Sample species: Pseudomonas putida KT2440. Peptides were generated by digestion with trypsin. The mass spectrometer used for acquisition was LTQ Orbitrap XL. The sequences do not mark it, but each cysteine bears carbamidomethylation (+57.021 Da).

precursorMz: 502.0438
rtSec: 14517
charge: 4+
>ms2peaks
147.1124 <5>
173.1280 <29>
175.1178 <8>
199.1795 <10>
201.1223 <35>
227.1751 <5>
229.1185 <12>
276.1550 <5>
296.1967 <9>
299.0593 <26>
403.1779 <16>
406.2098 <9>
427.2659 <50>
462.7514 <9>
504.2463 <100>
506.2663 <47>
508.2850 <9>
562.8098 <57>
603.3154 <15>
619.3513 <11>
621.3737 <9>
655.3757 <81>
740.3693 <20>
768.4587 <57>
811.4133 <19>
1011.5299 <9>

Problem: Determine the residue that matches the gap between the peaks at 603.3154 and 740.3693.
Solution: The two peaks differ by 137.0539; this matches histidine (H), residue mass 137.0589.

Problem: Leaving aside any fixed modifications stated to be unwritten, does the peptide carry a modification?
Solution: No, there is none to report.

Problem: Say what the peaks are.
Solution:
147.11 → y1
276.16 → y2
504.25 → y4
603.32 → y5
740.37 → y6
811.41 → y7
406.21 → y7++
462.75 → y8++
1011.53 → y9
506.27 → y9++
562.81 → y10++
619.35 → y11++
427.27 → b4
655.38 → b6
768.46 → b7
173.13 → LS-CO internal
199.18 → LL-CO internal
201.12 → LS internal
227.18 → LL internal
229.12 → ID internal

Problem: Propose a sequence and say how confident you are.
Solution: {"KAQVIDLLLSIAHVPMEK": "99%"}

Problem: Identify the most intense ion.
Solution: Assignment for m/z 504.2463: y4, i.e. the last 4 residues (PMEK), charge 1+.

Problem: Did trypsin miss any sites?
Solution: The enzyme failed to cut after K1, giving a count of 1.

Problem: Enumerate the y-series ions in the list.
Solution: y1, y2, y4, y5, y6, y7, y8, y9, y10 and y11.